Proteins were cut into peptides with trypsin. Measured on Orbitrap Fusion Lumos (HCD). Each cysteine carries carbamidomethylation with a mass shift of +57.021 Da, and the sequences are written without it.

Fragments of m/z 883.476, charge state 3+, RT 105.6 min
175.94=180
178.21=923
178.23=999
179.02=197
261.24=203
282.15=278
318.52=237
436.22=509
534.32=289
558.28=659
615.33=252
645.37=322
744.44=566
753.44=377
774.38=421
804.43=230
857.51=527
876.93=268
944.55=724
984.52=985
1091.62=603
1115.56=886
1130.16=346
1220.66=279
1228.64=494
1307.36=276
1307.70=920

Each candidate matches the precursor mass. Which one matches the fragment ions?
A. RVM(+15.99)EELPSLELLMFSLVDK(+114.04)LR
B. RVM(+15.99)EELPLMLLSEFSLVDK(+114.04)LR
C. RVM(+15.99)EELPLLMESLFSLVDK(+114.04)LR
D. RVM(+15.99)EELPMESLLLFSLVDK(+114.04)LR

B fits best. The b and y ions that match come to 7 for A, 13 for B, 9 for C and 7 for D.

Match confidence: very strong
Marked peaks:
y4	645.37
y5	744.44
y6	857.51
y7	944.55
y8	1091.62
y9	1220.66
y10	1307.70
b6	774.38
b7++	436.22
b8	984.52
b9	1115.56
b9++	558.28
b10	1228.64